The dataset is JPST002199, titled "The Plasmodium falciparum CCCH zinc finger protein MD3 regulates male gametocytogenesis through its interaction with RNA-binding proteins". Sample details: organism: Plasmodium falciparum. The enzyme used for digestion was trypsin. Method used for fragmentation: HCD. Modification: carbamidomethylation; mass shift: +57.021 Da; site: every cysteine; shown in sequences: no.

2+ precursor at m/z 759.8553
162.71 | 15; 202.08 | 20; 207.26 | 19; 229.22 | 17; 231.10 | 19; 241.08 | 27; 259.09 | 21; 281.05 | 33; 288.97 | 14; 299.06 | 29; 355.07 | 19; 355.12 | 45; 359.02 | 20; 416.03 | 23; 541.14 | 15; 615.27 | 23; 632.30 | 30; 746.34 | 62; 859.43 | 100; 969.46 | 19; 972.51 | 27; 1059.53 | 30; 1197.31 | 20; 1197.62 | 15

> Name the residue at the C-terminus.
Residue: lysine (K).

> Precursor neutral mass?
1517.696 Da, calculated as (m/z − 1.00728) × 2.

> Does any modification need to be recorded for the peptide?
No, there is none to report.

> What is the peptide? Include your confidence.
EENSSIINNEQNK, secure

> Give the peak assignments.
y7 = 859.43 | y6 = 746.34 | b3-H2O = 355.12 | y5 = 632.30 | y9 = 1059.53 | b2-H2O = 241.08 | y8 = 972.51 | y5-NH3 = 615.27 | b2 = 259.09 | internal NS = 202.08 | a2 = 231.10

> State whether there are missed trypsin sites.
None.